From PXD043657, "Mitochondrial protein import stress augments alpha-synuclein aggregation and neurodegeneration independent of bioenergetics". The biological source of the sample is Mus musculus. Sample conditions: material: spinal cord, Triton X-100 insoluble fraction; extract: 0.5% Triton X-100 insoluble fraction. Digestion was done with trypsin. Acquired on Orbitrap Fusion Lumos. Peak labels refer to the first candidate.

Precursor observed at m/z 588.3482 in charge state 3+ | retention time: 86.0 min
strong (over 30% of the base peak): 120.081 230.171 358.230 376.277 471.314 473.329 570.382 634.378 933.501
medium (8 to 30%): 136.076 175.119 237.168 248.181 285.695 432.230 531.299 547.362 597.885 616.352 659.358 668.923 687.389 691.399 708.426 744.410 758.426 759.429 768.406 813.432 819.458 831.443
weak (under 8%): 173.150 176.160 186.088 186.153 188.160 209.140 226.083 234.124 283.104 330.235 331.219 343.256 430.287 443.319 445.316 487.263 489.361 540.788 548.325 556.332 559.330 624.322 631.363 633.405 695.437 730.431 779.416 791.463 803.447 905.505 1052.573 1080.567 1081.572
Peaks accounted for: 376.277 -> y1, 473.329 -> y2, 237.168 -> y2(2+), 570.382 -> y3, 285.695 -> y3(2+), 358.230 -> b1, 471.314 -> b2, 634.378 -> b3, 691.399 -> b4, 819.458 -> b5, 933.501 -> b6, 1080.567 -> b7, 330.235 -> a1, 443.319 -> a2, 791.463 -> a5, 905.505 -> a6, 1052.573 -> a7, 186.088 -> internal GQ, 120.081 -> imm(F), 136.076 -> imm(Y), 230.171 -> whole tag, 1081.572 -> b7 iso1
Suggested sequence: [TMT6plex]-QIYGQNFIPPK[TMT6plex] (99%)
Mods: a TMT 6/10/11-plex tag on the N-terminus and a TMT 6/10/11-plex tag on K11 | Chemical formula: C78[13C]8H133N17[15N]2O20 | Calculated mass: 1762.0183 Da | Intensity explained: 65% | Cleavages seen: 10 of 10 | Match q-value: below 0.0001 | Taxon: Mus musculus | Order taken from the database: none